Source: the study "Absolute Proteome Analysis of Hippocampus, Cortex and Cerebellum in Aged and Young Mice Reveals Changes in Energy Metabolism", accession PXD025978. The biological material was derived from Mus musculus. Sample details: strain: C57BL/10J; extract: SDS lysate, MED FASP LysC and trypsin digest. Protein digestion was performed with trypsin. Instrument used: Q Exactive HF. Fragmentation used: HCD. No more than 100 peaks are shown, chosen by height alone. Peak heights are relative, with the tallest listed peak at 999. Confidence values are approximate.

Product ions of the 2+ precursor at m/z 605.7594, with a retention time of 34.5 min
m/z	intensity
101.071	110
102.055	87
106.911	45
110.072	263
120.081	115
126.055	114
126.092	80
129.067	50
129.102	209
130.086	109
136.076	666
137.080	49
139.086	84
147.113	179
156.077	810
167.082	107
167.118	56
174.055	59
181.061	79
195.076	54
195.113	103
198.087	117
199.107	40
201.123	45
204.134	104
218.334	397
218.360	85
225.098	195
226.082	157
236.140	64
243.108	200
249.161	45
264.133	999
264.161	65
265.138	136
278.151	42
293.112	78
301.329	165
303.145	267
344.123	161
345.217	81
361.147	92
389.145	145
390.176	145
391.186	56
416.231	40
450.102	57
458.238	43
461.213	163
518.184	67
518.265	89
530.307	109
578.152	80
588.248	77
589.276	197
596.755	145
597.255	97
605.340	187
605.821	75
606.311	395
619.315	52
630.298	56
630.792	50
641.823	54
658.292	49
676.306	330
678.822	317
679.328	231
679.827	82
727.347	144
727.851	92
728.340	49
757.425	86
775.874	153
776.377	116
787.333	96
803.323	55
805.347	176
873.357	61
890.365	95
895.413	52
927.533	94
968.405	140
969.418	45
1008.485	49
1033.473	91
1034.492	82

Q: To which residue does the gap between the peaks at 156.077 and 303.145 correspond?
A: Observed 147.068, residue mass 147.068, matched to phenylalanine (F).

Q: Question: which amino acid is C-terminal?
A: Histidine, written H.

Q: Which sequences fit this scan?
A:
* QNYESGAASFH (confidence 0.99)

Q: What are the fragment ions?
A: y1 156.077; Y immonium 136.076; y7 676.306; y2 303.145; H immonium 110.072; b2 243.108; y6 589.276; b2-H2O 225.098; y8 805.347; y4 461.213; b2-NH3 226.082; b3-NH3 389.145; p-H2O^2 596.755; y3 390.176; y9 968.405; F immonium 120.081; a1 101.071; p-H2O^2 isotope 597.255; y8-H2O 787.333; b9-H2O 890.365; E immonium 102.055; internal YE 293.112; b4-NH3 518.184; b8-H2O 803.323; internal GA 129.067; y7-H2O 658.292; Y immonium isotope 137.080

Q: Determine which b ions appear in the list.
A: b2.

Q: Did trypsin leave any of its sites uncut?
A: There are none.

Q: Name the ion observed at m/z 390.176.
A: Identity of m/z 390.176: y3 - the last 3 residues (SFH), charge 1+.

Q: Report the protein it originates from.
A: Prenylcysteine oxidase 1-like (Pcyox1l, Q8C7K6), residues 75 to 85.